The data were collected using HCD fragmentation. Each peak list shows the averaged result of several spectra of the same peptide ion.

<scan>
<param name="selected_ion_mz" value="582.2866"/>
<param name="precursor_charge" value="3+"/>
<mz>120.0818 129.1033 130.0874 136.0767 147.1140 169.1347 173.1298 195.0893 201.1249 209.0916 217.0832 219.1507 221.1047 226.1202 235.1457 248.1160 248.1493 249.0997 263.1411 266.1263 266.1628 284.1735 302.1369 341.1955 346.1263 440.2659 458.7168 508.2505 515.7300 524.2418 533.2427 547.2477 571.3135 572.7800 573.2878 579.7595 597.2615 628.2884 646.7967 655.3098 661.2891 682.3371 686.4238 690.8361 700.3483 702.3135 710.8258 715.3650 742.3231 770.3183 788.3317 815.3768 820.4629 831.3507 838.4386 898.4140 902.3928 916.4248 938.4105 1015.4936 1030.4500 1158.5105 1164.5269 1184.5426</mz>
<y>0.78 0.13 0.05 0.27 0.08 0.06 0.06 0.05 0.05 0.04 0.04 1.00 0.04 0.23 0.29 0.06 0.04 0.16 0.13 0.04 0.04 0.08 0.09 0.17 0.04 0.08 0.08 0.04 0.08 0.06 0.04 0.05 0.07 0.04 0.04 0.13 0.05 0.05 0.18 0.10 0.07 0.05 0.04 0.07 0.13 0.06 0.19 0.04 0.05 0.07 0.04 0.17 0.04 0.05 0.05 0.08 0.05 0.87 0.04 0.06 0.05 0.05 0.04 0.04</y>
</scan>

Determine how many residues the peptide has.
15 residues long.

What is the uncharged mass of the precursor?
The expression (m/z − 1.00728) × 3 evaluates to 1743.838 Da.

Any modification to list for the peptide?
Yes. On the peptide: a sodium ion in place of a proton on D9.

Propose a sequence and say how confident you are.
QHVPVFVTDEMVGHK and a sodium ion in place of a proton (+21.982 Da), position not fixed by the fragments
Probability correct: 99%
Runners-up: none

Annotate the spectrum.
| m/z | ion |
|---|---|
| 147.11 | y1 |
| 284.17 | y2 |
| 341.20 | y3 |
| 440.27 | y4 |
| 571.31 | y5 |
| 700.35 | y6 |
| 938.41 | y8 |
| 1184.54 | y10 |
| 690.84 | y12^2 |
| 266.13 | b2 |
| 129.10 | y1-H2O |
| 130.09 | y1-NH3 |
| 266.16 | y2-H2O |
| 682.34 | y6-H2O |
| 248.12 | b2-H2O |
| 249.10 | b2-NH3 |
| 120.08 | F immonium |

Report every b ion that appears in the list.
b2.

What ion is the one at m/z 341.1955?
What appears at m/z 341.1955 is y3, namely the last 3 residues (GHK), charge 1+.

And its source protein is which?
Small ribosomal subunit protein uS19 (rpsS, P0A7U3), residues 56 to 70.